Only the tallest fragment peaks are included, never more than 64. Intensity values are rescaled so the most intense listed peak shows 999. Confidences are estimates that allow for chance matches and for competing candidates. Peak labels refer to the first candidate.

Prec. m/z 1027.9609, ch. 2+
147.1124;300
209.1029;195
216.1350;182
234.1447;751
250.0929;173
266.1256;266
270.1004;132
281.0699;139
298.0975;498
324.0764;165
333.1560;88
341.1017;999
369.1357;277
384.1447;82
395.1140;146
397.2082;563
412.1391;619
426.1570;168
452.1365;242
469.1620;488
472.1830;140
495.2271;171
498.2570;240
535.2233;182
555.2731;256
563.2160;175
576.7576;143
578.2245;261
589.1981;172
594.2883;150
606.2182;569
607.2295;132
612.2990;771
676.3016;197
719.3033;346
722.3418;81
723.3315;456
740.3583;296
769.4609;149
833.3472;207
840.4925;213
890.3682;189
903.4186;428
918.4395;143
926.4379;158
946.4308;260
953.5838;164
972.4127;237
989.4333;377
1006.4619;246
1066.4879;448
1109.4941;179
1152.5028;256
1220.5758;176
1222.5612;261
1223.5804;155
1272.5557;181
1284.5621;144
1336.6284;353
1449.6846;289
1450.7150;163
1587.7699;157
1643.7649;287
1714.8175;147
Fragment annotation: 147.1124 = y1 +K, 234.1447 = y2 +S, 397.2082 = y3 +Y, 498.2570 = y4 +T, 555.2731 = y5 +G, 612.2990 = y6 +G, 740.3583 = y7 +Q, 903.4186 = y8 +Y, 1066.4879 = y9 +Y, 1222.5612 = y11 +GV, 1336.6284 = y12 +N, 1449.6846 = y13 +L, 1643.7649 = y15 +GH, 1714.8175 = y16 +A, 926.4379 = y17(2+) +H, 341.1017 = b2 +[Carbamyl]-C[Carbamidomethyl]H, 412.1391 = b3 +A, 469.1620 = b4 +G, 606.2182 = b5 +H, 719.3033 = b6 +L, 833.3472 = b7 +N, 890.3682 = b8 +G, 989.4333 = b9 +V, 495.2271 = b9(2+), 1152.5028 = b10 +Y, 576.7576 = b10(2+), 216.1350 = y2-H2O, 594.2883 = y6-H2O, 722.3418 = y7-H2O, 723.3315 = y7-NH3, 972.4127 = b9-NH3, 384.1447 = a3, 578.2245 = a5, 209.1029 = internal HA, 266.1256 = internal HAG
Interpretation: [Carbamyl]-C[Carbamidomethyl]HAGHLNGVYYQGGTYSK
ID confidence: 99%
Monoisotopic mass: 2053.9065 Da | Backbone bonds with an ion: 17 of 17 | Protein match: Fibrinogen gamma chain (FGG, P02679) | Protein's organism: Homo sapiens | Stretches of unproven order: none

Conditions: The specimen is from Homo sapiens. Tissue protein digested; peptides fractionated by basic reversed-phase LC into 12 fractions; label-free LC-MS/MS on Q Exactive (data-dependent acquisition), duplicate injections. Conditions of this sample: material: lung tissue; clinical group: adjacent non-tumor lung; method: label-free LC-MS/MS, Q Exactive, basic reversed-phase fractionation; fraction: bRPLC fraction 03. Peptides were produced with trypsin as the protease. Fragmented using HCD.